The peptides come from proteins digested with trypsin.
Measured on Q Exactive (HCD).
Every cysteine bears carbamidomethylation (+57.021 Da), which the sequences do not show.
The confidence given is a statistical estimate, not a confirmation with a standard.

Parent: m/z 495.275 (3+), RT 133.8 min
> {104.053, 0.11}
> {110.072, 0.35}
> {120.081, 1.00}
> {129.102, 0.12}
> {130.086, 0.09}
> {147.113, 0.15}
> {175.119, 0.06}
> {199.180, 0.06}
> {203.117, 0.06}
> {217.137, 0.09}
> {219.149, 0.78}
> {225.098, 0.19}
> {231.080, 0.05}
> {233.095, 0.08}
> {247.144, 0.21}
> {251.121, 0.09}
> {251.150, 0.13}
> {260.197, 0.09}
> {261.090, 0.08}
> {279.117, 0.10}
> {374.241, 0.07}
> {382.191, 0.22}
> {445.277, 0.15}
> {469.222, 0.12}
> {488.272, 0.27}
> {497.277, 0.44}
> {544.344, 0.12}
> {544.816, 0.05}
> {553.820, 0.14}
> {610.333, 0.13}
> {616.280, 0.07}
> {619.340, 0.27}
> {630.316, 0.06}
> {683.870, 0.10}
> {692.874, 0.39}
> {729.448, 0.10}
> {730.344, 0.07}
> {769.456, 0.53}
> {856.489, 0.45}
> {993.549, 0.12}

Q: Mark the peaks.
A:
y1	147.11
y2	260.20
y3	374.24
y4	445.28
y5	544.34
y7	769.46
y8	856.49
y9	993.55
y9^2	497.28
y10^2	553.82
y11^2	619.34
y12^2	692.87
b2	247.14
y1-18	129.10
y1-17	130.09
y9-18^2	488.27
y10-18^2	544.82
y11-18^2	610.33
y12-18^2	683.87
a2	219.15
int HS	225.10
int FM-28	251.12
int LH	251.15
int FM	279.12
int MLH	382.19
int MLHS	469.22
immonium M	104.05
immonium H	110.07
immonium F	120.08

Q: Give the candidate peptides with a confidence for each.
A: VFMLHSPQVANIK [0.99]

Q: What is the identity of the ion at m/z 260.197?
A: Ion: y2. m/z: 260.197. Corresponds to the last 2 residues (IK), charge 1+.

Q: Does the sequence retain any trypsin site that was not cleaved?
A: The peptide contains none.

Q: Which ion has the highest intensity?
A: That peak, m/z 120.081, is immonium F: the immonium ion of phenylalanine.

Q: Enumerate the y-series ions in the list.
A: y1, y2, y3, y4, y5, y7, y8, y9, y10, y11 and y12.